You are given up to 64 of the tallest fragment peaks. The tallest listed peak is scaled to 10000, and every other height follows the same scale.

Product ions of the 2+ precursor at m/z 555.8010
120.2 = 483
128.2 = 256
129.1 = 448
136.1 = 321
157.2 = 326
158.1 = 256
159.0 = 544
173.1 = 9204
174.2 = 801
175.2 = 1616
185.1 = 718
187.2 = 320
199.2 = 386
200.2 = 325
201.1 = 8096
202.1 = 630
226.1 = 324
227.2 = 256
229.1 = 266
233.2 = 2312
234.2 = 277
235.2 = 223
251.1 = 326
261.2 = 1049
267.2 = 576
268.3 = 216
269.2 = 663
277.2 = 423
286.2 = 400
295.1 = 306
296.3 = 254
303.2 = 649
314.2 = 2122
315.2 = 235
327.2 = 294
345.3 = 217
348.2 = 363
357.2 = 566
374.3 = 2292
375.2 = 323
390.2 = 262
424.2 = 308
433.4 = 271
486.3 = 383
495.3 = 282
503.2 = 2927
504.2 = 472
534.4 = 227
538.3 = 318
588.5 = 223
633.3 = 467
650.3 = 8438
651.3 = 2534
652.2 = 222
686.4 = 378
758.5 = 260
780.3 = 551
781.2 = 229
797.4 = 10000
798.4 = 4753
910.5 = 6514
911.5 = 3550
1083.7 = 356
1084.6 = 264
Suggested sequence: SLLFFEAQR (medium, 70%); or SILFFEAQR (very low, 30%)
The I/L forms fit the peaks equally well.
Neutral mass: 1109.587 Da
Ion assignments (first sequence): {"175.2": "y1+", "303.2": "y2+", "374.3": "y3+", "503.2": "y4+", "650.3": "y5+", "797.4": "y6+", "910.5": "y7+", "201.1": "b2+", "314.2": "b3+", "157.2": "y1-H2O+", "357.2": "y3-NH3+", "486.3": "y4-NH3+", "633.3": "y5-NH3+", "173.1": "a2+", "120.2": "Imm-F", "375.2": "y3+ isotope", "504.2": "y4+ isotope", "651.3": "y5+ isotope", "798.4": "y6+ isotope", "911.5": "y7+ isotope"}

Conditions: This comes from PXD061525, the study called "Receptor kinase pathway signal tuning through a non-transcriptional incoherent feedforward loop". The biological material was derived from Arabidopsis thaliana. The sample: treatment: mock; material: seedlings; time: 2 h treatment; extract: anti-GFP immunoprecipitate, MAKR5 gel band 60-100 kDa. Digested with trypsin. Data were collected on Orbitrap Fusion. The fragment scans are low resolution (about ±0.5 m/z).